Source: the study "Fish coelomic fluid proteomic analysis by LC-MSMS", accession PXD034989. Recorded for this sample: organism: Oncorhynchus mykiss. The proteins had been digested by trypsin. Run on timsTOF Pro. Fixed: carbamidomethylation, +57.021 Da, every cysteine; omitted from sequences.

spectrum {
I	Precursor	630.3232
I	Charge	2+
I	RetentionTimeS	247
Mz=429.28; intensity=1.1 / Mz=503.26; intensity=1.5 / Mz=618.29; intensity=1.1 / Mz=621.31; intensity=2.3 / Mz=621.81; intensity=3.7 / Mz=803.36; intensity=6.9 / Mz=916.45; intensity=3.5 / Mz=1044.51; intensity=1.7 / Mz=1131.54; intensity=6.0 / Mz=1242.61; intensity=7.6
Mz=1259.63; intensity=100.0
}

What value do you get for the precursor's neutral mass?
The value is 1258.632 Da, the product of (m/z − 1.00728) and 2.

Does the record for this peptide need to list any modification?
None to report.

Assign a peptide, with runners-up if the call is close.
KSQLGQDVNDR (99%)

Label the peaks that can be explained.
503.26 [y4]; 618.29 [y5]; 621.31 [parent-H2O++]; 621.81 [parent-NH3++]; 803.36 [y7]; 916.45 [y8]; 1044.51 [y9]; 1131.54 [y10]; 1259.63 [parent]

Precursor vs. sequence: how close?
The calculated value is m/z 630.3206, and the resulting error is +4.2 ppm.

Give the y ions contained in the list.
y4, y5, y7, y8, y9 and y10.

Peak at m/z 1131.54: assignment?
m/z: 1131.54 | Ion: y10 | Description: the last 10 residues (SQLGQDVNDR), charge 1+